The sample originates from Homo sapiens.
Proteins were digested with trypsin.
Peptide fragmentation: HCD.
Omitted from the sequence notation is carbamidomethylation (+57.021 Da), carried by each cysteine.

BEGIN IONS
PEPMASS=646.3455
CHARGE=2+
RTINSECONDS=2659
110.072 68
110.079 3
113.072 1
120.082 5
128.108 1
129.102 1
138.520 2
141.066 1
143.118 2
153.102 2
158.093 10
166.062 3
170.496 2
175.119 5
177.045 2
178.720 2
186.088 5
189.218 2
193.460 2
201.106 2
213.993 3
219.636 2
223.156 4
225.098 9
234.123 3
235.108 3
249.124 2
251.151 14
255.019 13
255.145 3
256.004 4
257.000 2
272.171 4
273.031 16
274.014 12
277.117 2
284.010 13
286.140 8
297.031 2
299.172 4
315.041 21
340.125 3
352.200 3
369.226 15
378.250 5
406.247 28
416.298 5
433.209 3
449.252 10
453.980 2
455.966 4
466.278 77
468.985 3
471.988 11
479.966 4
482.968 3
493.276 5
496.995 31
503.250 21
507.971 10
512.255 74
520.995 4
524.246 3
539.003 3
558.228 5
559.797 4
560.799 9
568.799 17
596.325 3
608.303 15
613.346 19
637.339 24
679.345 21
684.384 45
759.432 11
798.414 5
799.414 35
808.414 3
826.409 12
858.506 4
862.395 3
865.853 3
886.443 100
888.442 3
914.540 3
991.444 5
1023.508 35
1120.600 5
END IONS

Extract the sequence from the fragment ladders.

Precursor record: m/z 646.3455 | charge 2+ | neutral mass 1290.676 Da.

In the y series, reading runs from the C-terminus and begins at water plus a proton (19.018):
y1 175.119: +156.101 = R
y2 272.171: +97.052 = P
y3 369.226: +97.055 = P
y4 466.278: +97.052 = P
y5 613.346: +147.068 = F
y6 684.384: +71.038 = A
y7 799.414: +115.030 = D
y8 886.443: +87.029 = S
y9 1023.508: +137.065 = H
Subtracting the last y ion from MH+: 268.18 = unidentified residues

Starting from a proton (1.007), the b series reads from the N-terminus:
b ion 406.247: +405.240 = unidentified residues
b ion 493.276: +87.029 = S
b ion 608.303: +115.027 = D
b ion 679.345: +71.042 = A
b ion 826.409: +147.064 = F

From these steps alone: [268.18 Da]HSDAFPPPR.

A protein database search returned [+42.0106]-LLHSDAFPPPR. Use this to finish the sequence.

[+42.0106]-LL accounts for the 268.18 gap (calc. 268.179).
Whole peptide: calculated 1290.672 Da, measured 1290.676.

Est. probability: 99%
Assigned peaks: H immonium 110.072, F immonium 120.082, a1 128.108, y1-17 158.093, y1 175.119, LH-28 internal 223.156, HS internal 225.098, LH internal 251.151, y2-17 255.145, y2 272.171, HSD internal 340.125, y3-17 352.200, y3 369.226, a3 378.250, b3 406.247, y4-17 449.252, y4 466.278, b4 493.276, y9-18(2+) 503.250, y9(2+) 512.255, y10-18(2+) 559.797, y10(2+) 568.799, y5-17 596.325, b5 608.303, y5 613.346, parent-18(2+) 637.339, b6 679.345, y6 684.384, a7 798.414, y7 799.414, b7-18 808.414, b7 826.409, y8 886.443, y9 1023.508